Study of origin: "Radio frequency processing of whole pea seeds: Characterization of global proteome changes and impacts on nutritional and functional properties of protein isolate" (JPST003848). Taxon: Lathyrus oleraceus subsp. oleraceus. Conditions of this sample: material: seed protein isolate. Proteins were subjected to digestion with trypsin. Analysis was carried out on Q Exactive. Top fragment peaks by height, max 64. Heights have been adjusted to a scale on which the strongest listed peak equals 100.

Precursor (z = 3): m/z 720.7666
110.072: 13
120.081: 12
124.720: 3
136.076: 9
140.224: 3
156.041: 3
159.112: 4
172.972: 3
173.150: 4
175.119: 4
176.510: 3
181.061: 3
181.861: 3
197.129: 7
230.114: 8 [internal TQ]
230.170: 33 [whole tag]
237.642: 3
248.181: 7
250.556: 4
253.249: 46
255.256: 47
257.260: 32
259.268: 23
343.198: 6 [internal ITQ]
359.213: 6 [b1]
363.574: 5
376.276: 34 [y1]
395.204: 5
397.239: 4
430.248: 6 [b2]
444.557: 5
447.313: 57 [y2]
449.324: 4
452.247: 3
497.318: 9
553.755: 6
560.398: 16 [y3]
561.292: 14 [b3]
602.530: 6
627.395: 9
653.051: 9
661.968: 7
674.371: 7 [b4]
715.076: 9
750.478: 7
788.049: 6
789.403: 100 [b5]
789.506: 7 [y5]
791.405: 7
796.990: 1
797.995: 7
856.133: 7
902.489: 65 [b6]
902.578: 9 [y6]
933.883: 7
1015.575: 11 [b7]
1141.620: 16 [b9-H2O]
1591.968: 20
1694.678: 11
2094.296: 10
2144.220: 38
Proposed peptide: (+229.16)-EAMLDILGSVITQIAK(+229.16) (prob. 0.99)
Mods: a TMT 6/10/11-plex tag on the N-terminus and a TMT 6/10/11-plex tag on K16; Calculated monoisotopic mass: 2159.2641 Da; Precursor error: +6.4 ppm; Intensity explained: 47%; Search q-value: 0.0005; Protein: TOG domain-containing protein (KIW84_011504, A0A9D5GV53); Species: Pisum sativum; Observed mass: 2159.278 Da